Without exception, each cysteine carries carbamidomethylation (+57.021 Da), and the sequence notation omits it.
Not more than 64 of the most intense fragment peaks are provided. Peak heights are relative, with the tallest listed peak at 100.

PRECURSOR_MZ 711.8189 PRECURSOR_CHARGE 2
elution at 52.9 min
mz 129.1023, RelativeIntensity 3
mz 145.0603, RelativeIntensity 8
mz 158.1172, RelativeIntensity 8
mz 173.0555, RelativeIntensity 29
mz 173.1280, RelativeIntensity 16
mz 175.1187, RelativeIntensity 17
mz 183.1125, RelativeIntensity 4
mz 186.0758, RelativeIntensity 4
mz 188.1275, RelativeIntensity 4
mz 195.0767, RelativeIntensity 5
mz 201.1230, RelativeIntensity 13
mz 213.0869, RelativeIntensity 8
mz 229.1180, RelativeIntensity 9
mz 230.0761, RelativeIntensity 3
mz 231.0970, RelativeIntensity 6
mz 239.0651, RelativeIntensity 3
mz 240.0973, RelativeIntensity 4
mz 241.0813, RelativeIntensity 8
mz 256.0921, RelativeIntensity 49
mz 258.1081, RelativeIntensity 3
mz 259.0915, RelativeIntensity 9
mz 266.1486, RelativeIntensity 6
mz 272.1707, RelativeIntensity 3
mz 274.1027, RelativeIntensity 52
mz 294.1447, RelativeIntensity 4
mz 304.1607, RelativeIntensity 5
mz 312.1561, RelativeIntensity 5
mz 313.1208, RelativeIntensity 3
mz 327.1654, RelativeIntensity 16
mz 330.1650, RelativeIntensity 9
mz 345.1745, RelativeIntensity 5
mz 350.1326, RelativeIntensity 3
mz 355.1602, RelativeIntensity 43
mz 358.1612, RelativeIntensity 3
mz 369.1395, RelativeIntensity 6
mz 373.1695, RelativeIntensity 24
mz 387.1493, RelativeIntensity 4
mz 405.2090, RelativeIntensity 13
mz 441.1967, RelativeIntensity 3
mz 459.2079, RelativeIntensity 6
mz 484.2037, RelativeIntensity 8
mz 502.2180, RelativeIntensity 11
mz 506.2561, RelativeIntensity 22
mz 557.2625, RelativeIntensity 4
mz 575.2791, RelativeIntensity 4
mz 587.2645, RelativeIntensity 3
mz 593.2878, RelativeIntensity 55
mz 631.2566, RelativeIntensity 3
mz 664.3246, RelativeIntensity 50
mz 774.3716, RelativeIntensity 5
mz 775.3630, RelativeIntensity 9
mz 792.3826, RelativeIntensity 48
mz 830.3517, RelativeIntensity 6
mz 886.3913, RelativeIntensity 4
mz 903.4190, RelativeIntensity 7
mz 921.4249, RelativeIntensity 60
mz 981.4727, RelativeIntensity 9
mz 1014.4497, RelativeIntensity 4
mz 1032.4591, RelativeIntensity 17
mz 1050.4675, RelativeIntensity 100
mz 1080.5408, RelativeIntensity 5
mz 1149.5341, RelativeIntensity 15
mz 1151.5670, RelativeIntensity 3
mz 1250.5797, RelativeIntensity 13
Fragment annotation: 175.1187 = y1 +R | 304.1607 = y2 +E | 405.2090 = y3 +T | 506.2561 = y4 +T | 593.2878 = y5 +S | 664.3246 = y6 +A | 792.3826 = y7 +Q | 921.4249 = y8 +E | 1050.4675 = y9 +E | 1149.5341 = y10 +V | 1250.5797 = y11 +T | 173.0555 = b1 +[+43.0058]-E | 274.1027 = b2 +T | 373.1695 = b3 +V | 502.2180 = b4 +E | 631.2566 = b5 +E | 830.3517 = b7 +QA | 774.3716 = y7-H2O | 775.3630 = y7-NH3 | 903.4190 = y8-H2O | 1032.4591 = y9-H2O | 256.0921 = b2-H2O | 355.1602 = b3-H2O | 484.2037 = b4-H2O | 145.0603 = a1 | 345.1745 = a3 | 173.1280 = internal TV-CO | 183.1125 = internal TV-H2O | 201.1230 = internal TV | 213.0869 = internal TE-H2O | 229.1180 = internal VE | 231.0970 = internal TE | 240.0973 = internal EQ-H2O | 241.0813 = internal EE-H2O | 258.1081 = internal EQ | 259.0915 = internal EE | 312.1561 = internal TVE-H2O | 330.1650 = internal TVE | 358.1612 = internal VEE | 369.1395 = internal EEQ-H2O | 387.1493 = internal EEQ | 459.2079 = internal TVEE
Rank 1: [+43.0058]-ETVEEQASTTER
Probability correct: 0.99
Next best: none in contention
Modifications: carbamylation on the N-terminus | Elemental formula: C55H91N17O27 | Calculated mass: 1421.6270 Da | Share of listed intensity explained: 89% | Backbone bonds with an ion: 11 of 11 | Taxon: Homo sapiens | Residues the ladder does not order: none

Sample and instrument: The sample was sourced from Homo sapiens. Sample details: run type: fraction series; strain: HEK293; material: cells; dose: 250 µg peptide; fraction: 01. The digesting enzyme was trypsin. Method used for fragmentation: HCD.